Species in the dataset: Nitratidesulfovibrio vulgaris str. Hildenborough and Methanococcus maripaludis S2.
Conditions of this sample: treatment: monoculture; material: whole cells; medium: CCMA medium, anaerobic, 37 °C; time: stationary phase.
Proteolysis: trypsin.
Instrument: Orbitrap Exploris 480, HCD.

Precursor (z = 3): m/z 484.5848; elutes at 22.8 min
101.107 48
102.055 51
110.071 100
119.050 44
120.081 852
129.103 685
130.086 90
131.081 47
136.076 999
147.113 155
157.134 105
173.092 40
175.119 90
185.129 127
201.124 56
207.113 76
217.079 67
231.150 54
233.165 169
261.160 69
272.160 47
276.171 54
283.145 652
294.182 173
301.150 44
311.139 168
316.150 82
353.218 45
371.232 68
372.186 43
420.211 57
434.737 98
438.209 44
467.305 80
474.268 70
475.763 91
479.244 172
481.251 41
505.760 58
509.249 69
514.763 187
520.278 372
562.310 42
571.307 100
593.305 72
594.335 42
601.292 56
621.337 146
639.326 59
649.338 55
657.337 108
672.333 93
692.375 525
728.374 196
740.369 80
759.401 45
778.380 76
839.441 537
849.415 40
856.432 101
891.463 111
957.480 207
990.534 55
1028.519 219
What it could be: {"YFIATQAHPEFK": "confident"}
Mods: none; Molecular formula: C70H98N16O18; Bonds covered: 9 of 11; From protein: CTP synthase (pyrG, Q6LYU4); Residues: 502-513; Taxon: Methanococcus maripaludis
Ions assigned:
m/z 147.113: y1
m/z 294.182: y2
m/z 520.278: y4
m/z 657.337: y5
m/z 728.374: y6
m/z 856.432: y7
m/z 957.480: y8
m/z 479.244: y8++
m/z 1028.519: y9
m/z 514.763: y9++
m/z 571.307: y10++
m/z 311.139: b2
m/z 129.103: y1-H2O
m/z 130.086: y1-NH3
m/z 276.171: y2-H2O
m/z 639.326: y5-H2O
m/z 420.211: y7-NH3++
m/z 505.760: y9-H2O++
m/z 778.380: b7-NH3
m/z 283.145: a2
m/z 157.134: IA-CO internal
m/z 173.092: AT internal
m/z 185.129: IA internal
m/z 233.165: FI-CO internal
m/z 261.160: FI internal
m/z 301.150: ATQ internal
m/z 372.186: ATQA internal
m/z 438.209: TQAH internal
m/z 101.107: imm(K)
m/z 102.055: imm(E)
m/z 110.071: imm(H)
m/z 120.081: imm(F)
m/z 136.076: imm(Y)